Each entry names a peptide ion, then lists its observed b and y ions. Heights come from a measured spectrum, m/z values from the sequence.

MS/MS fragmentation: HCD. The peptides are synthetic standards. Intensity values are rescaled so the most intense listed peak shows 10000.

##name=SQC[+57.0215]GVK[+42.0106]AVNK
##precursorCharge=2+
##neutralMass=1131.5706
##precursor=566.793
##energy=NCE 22
mz	I(rel)	Ion
986.4724	400	b(9)+
917.4873	10000	y(8)+
872.4294	1100	b(8)+
773.3610	600	b(7)+
757.4567	4299	y(7)+
702.3239	900	b(6)+
700.4352	700	y(6)+
601.3668	3501	y(5)+
532.2184	1300	b(5)+
523.2766	600	y(9)++
459.2473	4600	y(8)++
433.1500	300	b(4)+
431.2613	1600	y(4)+
376.1285	2000	b(3)+
360.2242	800	y(3)+
261.1557	2200	y(2)+
216.0979	6201	b(2)+
147.1128	500	y(1)+

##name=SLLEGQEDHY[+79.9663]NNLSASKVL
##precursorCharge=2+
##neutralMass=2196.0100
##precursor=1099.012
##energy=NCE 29
mz	I(rel)	Ion
1751.7273	1000	b(15)+
1680.6901	800	b(14)+
1593.6581	1200	b(13)+
1480.5740	900	b(12)+
1440.6519	1000	y(12)+
1252.4882	900	b(10)+
1033.4650	10000	b(18)++
998.9542	900	y(17)++
877.8909	2400	y(15)++
840.8487	800	b(14)++
740.7906	2500	b(12)++
604.3665	1400	y(6)+
517.3344	700	y(5)+
446.2973	1300	y(4)+
314.2074	900	b(3)+
201.1234	1100	b(2)+

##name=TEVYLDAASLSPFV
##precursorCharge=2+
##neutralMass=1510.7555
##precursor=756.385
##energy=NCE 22
mz	I(rel)	Ion
1182.6041	200	y(11)+
1150.5626	1500	b(11)+
1063.5306	500	b(10)+
950.4465	600	b(9)+
906.4567	400	y(9)+
863.4146	1801	b(8)+
792.3774	900	b(7)+
791.4298	500	y(8)+
721.3403	700	b(6)+
720.3926	900	y(7)+
649.3555	1801	y(6)+
606.3134	700	b(5)+
562.3235	200	y(5)+
493.2293	500	b(4)+
449.2395	3501	y(4)+
362.2074	10000	y(3)+
330.1660	1100	b(3)+
265.1547	900	y(2)+
231.0975	1000	b(2)+
118.0863	200	y(1)+

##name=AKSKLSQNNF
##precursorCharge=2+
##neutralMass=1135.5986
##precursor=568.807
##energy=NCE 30
mz	I(rel)	Ion
937.4738	10000	y(8)+
857.4839	2700	b(8)+
850.4418	1200	y(7)+
743.4410	1600	b(7)+
533.2880	1300	y(9)++
528.3504	2100	b(5)+
486.2671	4199	b(9)++
469.2405	1500	y(8)++
429.2456	1200	b(8)++
394.1721	1500	y(3)+
287.1714	1100	b(3)+
280.1292	1801	y(2)+
200.1394	4900	b(2)+
166.0863	1700	y(1)+

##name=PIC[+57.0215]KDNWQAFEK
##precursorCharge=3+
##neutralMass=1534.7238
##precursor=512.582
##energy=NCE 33
mz	I(rel)	Ion
1165.5636	1200	y(9)+
1113.5146	400	b(9)+
1037.4686	2600	y(8)+
922.4418	900	y(7)+
914.4189	500	b(7)+
808.3988	2300	y(6)+
728.3396	1100	b(6)+
719.8428	3799	y(11)++
663.3008	9800	y(10)++
622.3195	3401	y(5)+
614.2966	1500	b(5)+
583.2855	2200	y(9)++
557.2609	900	b(9)++
521.7424	800	b(8)++
494.2609	9702	y(4)+
457.7131	1300	b(7)++
423.2238	5601	y(3)+
371.1747	2100	b(3)+
364.6734	700	b(6)++
307.6520	300	b(5)++
276.1554	4500	y(2)+
211.1441	4700	b(2)+
147.1128	10000	y(1)+

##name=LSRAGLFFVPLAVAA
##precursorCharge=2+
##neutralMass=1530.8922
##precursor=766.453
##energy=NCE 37
mz	I(rel)	Ion
1371.8147	100	b(13)+
1272.7463	2200	b(12)+
1201.7092	700	b(11)+
1088.6251	100	b(10)+
991.5724	10000	b(9)+
892.5040	6499	b(8)+
745.4355	2400	b(7)+
598.3671	700	b(6)+
544.8162	1300	b(10)++
541.3344	600	y(6)+
496.2898	1400	b(9)++
485.2831	300	b(5)+
446.7556	1899	b(8)++
428.2616	200	b(4)+
373.2214	500	b(7)++
357.2245	800	b(3)+
331.1976	200	y(4)+
260.1605	700	y(3)+
201.1234	200	b(2)+
161.0921	3999	y(2)+

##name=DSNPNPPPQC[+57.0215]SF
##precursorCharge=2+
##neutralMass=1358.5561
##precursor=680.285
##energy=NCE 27
mz	I(rel)	Ion
1107.4524	400	b(10)+
1043.4615	400	y(9)+
947.4218	500	b(9)+
832.3658	10000	y(7)+
735.3130	4399	y(6)+
722.3104	400	b(7)+
638.2603	1400	y(5)+
625.2576	600	b(6)+
528.2049	1899	b(5)+
414.1619	700	b(4)+
413.1489	1200	y(3)+
317.1092	1200	b(3)+
253.1183	2800	y(2)+
203.0663	500	b(2)+
166.0863	1600	y(1)+

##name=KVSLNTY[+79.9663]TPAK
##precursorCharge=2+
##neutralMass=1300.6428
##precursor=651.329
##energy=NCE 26
mz	I(rel)	Ion
1173.5552	3291	y(10)+
1155.5446	2658	b(10)+
1074.4867	10000	y(9)+
987.4547	3798	y(8)+
886.4070	506	b(7)+
874.3706	3671	y(7)+
760.3277	2152	y(6)+
659.2800	1392	y(5)+
587.2812	759	y(10)++
578.2759	253	b(10)++
542.3297	506	b(5)+
537.7470	253	y(9)++
494.2310	506	y(8)++
443.7072	127	b(7)++
437.6890	127	y(7)++
428.2867	1392	b(4)+
416.2504	1140	y(4)+
315.2027	5569	y(3)+
228.1707	3291	b(2)+
218.1499	506	y(2)+
147.1128	2911	y(1)+

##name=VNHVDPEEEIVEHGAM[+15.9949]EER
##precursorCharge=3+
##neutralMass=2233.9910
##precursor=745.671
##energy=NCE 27
mz	I(rel)	Ion
1390.6486	1177	b(12)+
1162.5375	1177	b(10)+
1073.4680	1177	y(9)+
1049.4534	1765	b(9)+
1011.4471	2353	y(17)++
974.3996	1765	y(8)+
966.4257	588	b(17)++
942.9177	6470	y(16)++
920.4108	588	b(8)+
893.3834	10000	y(15)++
845.3571	2353	y(7)+
835.8699	8824	y(14)++
764.3574	588	b(13)++
708.2981	3530	y(6)+
565.2729	3530	b(5)+
537.2377	588	y(9)++
525.2303	1177	b(9)++
487.7035	1177	y(8)++
450.2459	3530	b(4)+
423.1822	2353	y(7)++
351.1775	7061	b(3)+
304.1616	2353	y(2)+
214.1186	588	b(2)+
175.1190	1177	y(1)+

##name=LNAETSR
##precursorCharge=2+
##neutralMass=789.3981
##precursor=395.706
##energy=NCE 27
mz	I(rel)	Ion
677.3213	6299	y(6)+
563.2784	10000	y(5)+
492.2412	2900	y(4)+
363.1987	4700	y(3)+
299.1714	500	b(3)+
282.1428	400	y(5)++
262.1510	600	y(2)+
228.1343	2900	b(2)+
175.1190	600	y(1)+

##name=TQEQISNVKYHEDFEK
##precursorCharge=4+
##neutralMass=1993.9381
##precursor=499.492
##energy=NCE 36
mz	I(rel)	Ion
1194.5790	1100	y(9)+
1095.5105	3899	y(8)+
967.4156	10000	y(7)+
804.3522	7700	y(6)+
754.8726	2800	y(12)++
729.3546	600	b(12)++
698.3306	9102	y(11)++
667.2933	5200	y(5)+
654.8146	2700	y(10)++
597.7931	3799	y(9)++
548.2589	4600	y(8)++
538.2507	3999	y(4)+
487.2147	3301	b(4)+
484.2114	1700	y(7)++
465.8895	1300	y(11)+++
423.2238	4500	y(3)+
402.6798	1600	y(6)++
359.1561	2700	b(3)+
276.1554	1500	y(2)+
230.1135	8701	b(2)+
147.1128	6201	y(1)+

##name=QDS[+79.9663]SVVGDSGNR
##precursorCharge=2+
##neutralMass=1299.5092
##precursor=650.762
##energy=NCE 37
mz	I(rel)	Ion
890.4326	1700	y(9)+
803.4006	1700	y(8)+
704.3322	10000	y(7)+
605.2638	9302	y(6)+
548.2423	1000	y(5)+
433.2154	7798	y(4)+
346.1833	500	y(3)+
244.0928	900	b(2)+
175.1190	2400	y(1)+